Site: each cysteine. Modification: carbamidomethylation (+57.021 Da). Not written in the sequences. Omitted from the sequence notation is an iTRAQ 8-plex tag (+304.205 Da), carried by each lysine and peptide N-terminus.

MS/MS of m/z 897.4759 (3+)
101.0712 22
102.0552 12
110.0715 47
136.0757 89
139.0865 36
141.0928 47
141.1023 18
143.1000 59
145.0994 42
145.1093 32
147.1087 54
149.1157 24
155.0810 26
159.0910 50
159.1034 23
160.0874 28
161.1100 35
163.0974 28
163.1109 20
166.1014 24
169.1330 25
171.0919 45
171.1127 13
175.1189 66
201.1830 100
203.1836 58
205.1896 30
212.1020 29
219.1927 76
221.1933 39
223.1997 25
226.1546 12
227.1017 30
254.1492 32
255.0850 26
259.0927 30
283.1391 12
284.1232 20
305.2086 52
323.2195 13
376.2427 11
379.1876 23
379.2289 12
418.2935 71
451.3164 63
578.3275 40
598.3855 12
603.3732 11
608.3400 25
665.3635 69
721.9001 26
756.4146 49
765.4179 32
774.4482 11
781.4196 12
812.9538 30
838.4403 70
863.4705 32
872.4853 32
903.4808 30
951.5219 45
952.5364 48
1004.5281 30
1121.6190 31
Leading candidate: ICPVETPEGPNAGLIGSLATYAR
Reliability: good, 90%
Mods: only the fixed ones; Formula: C111[13C]7H192N31[15N]O37S; Monoisotopic mass: 2689.4052 Da; Precursor error: +0.2 ppm; Bond coverage: 10 of 22; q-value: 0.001; Neutral mass: 2689.406 Da; Order not shown by the fragments: P3-V4, P7-A12, G13-L14, S17-A22
Ions assigned: Imm-Y 136.0757, b1 418.2935, y8 838.4403, y1 175.1189, y9 951.5219, b2 578.3275, y11 1121.6190, b5 903.4808, b6 1004.5281, y15-H2O²⁺ 721.9001, int. PEG 284.1232, y7 781.4196, Imm-E 102.0552, int. PNA 283.1391, b4 774.4482

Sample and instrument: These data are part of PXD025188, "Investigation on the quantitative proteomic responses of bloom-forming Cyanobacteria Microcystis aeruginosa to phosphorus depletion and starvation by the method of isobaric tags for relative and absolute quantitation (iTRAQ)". Sample origin: Microcystis aeruginosa. The sample: strain: FACHB-905; material: cells; medium: BG-11 with varied phosphorus; time: 7 days; mixed conditions: phosphorus 5.4 mg/L (2 replicates), 0.054 mg/L (3 replicates), 0 mg/L (3 replicates); fraction: SCX fraction 10. Digestion enzyme: trypsin. Mass spectrometer: Q Exactive HF. Fragmentation method: HCD.